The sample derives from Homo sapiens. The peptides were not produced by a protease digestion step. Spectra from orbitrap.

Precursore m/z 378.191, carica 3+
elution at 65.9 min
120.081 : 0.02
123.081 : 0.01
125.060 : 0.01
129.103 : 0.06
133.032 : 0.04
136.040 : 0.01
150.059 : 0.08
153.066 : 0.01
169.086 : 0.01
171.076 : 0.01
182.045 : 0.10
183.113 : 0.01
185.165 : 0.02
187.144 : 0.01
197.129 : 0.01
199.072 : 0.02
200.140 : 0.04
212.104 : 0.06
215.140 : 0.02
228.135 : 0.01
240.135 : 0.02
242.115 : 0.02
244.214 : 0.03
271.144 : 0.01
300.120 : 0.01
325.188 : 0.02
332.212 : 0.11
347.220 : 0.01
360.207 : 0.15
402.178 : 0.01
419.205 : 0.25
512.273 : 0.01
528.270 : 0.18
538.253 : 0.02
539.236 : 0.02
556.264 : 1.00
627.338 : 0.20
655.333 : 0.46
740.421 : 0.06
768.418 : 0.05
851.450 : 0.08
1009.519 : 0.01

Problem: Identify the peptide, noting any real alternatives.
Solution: {"RFDHVITNM": "99%"}

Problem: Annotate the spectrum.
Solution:
150.059,y1
419.205,b3
556.264,b4
655.333,b5
768.418,b6
402.178,b3-NH3
538.253,b4-H2O
539.236,b4-NH3
851.450,b7-H2O
528.270,a4
627.338,a5
740.421,a6
187.144,internal-IT-CO
197.129,internal-IT-H2O
215.140,internal-IT
120.081,F immonium

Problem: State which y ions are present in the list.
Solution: y1.

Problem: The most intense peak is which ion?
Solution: m/z 556.264 is assigned as b4, that is, the first 4 residues (RFDH), charge 1+.

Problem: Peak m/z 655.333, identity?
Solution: m/z 655.333 is due to b5, that is, the first 5 residues (RFDHV), charge 1+.

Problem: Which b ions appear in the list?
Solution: b3, b4, b5 and b6.